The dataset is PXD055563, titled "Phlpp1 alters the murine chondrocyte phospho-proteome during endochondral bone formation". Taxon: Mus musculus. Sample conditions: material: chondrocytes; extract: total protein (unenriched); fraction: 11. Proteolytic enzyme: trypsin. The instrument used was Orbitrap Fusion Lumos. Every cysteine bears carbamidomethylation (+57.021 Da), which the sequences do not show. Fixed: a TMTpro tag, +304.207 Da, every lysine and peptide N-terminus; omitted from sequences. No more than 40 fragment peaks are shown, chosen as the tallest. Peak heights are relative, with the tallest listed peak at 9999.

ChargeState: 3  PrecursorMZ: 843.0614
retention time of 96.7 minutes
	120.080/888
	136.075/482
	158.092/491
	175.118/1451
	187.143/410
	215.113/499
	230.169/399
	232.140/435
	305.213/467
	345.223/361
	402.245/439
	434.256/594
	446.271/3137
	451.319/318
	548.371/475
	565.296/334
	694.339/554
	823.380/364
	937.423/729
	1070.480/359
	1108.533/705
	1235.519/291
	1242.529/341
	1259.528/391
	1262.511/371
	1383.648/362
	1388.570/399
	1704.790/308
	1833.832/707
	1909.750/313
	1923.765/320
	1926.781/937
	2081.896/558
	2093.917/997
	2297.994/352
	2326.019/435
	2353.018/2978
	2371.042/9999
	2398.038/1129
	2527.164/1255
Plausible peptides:
* EMEENFALEAANYQDTIGR with a sodium ion in place of a proton (+21.982 Da) (unlocalised) (0.90)
Organism: Mus musculus
Identified fragments: 120.080 imm F | 136.075 imm Y | 158.092 y1-NH3 | 175.118 y1 | 215.113 y2-NH3 | 232.140 y2 | 305.213 cleaved tag | 345.223 y3 | 434.256 b1 | 446.271 y4 | 565.296 b2 | 694.339 b3 | 823.380 b4 | 937.423 b5 | 1108.533 y10 | 1242.529 y11-NH3 | 1704.790 y15 | 1833.832 y16 | 2081.896 b15 | 2093.917 y18 | 2527.164 parent